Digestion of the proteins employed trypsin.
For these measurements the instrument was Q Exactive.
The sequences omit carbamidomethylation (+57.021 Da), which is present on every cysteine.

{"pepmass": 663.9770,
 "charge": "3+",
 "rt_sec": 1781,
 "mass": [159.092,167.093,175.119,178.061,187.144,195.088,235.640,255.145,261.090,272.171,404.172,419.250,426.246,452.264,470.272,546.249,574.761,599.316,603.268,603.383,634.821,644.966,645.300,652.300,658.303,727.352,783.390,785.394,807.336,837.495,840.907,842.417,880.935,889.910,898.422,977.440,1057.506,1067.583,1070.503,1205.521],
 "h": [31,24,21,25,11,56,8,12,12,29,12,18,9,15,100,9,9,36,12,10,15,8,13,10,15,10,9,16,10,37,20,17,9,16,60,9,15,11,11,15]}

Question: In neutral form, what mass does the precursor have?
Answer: 1988.909 Da, from (m/z − 1.00728) × 3.

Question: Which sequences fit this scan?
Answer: GHDDRPELGNGGWEPTPR - near certain

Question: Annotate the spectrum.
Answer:
470.272  y4
898.422  y16++
195.088  b2
599.316  y5
159.092  W immonium
272.171  y2
167.093  a2
175.119  y1
840.907  y15++
842.417  y7
785.394  y6
889.910  y16-NH3++
658.303  prec-NH3+++
1205.521  b12
452.264  y4-H2O
645.300  y17+++ 13C
255.145  y2-NH3
603.268  b12++
404.172  b7++
1070.503  y10
807.336  b7
546.249  b10++
783.390  y14++
977.440  b9
574.761  b11++
235.640  y4++
644.966  y17+++